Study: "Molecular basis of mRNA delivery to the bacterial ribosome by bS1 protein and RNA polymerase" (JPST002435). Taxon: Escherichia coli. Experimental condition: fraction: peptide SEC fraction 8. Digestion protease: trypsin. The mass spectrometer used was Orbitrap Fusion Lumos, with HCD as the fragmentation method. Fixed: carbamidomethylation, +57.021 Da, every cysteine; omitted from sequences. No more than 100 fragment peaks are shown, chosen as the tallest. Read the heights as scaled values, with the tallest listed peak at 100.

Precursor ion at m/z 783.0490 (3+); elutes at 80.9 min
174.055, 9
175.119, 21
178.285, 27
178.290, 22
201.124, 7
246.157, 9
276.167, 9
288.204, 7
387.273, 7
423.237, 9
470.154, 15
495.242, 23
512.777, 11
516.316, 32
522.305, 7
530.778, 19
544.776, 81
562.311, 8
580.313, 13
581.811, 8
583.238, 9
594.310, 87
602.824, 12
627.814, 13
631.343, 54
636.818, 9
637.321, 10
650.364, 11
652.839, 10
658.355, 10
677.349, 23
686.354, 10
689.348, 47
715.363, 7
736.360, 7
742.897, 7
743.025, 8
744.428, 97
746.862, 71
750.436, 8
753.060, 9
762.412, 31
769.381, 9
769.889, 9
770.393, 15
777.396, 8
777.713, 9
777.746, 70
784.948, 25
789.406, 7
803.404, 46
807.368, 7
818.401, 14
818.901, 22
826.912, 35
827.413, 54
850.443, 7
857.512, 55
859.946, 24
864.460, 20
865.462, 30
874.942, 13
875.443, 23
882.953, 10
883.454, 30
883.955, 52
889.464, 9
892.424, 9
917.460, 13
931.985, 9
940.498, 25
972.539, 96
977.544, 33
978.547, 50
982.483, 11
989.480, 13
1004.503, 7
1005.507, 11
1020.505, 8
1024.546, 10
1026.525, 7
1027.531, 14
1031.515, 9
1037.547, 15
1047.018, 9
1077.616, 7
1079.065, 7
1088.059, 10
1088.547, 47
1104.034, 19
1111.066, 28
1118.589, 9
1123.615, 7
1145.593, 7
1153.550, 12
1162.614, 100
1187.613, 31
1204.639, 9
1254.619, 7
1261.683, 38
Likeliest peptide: AAN[Ammonia-loss]DDLLNSFWLLDSEKGEAR
Certainty: very low
Observed mass: 2346.125 Da
Interpreted peaks: y1 (175.119); y13^2+ 13C2 (770.393); b5 (470.154); y15^2+ (882.953); y2 (246.157); y13^2+ 13C (769.889); b6 (583.238); y13^2+ (769.381); y9 (1004.503)